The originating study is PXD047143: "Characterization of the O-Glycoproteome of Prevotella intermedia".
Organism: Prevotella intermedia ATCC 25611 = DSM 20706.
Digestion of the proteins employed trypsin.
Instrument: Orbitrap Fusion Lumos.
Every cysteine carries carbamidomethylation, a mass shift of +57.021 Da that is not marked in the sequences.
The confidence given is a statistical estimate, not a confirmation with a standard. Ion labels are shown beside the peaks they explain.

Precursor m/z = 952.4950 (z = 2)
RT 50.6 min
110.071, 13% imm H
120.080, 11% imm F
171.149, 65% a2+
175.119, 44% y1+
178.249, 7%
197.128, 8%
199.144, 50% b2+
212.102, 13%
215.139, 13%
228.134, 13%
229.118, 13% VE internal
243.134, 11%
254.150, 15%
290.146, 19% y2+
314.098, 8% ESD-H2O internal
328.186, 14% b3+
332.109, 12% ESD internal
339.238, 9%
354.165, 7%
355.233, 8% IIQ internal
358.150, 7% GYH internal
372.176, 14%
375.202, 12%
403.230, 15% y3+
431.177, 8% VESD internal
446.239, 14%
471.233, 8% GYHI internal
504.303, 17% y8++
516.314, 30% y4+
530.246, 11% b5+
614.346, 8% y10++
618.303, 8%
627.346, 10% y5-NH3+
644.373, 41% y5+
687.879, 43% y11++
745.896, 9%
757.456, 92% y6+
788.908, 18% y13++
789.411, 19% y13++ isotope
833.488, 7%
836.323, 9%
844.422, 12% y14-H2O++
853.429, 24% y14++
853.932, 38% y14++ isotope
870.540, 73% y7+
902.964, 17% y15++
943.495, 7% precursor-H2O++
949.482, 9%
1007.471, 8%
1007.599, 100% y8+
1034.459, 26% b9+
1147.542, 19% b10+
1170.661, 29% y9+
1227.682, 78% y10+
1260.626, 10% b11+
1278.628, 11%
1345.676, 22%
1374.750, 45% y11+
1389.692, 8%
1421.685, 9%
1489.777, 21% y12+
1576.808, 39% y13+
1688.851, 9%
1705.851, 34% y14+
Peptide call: VVESDFGYHIIQLIDR (confidence 0.99)
Explained intensity: 82%
Bonds covered: 15 of 15
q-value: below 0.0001
Measured neutral mass: 1902.975 Da
Order taken from the database: none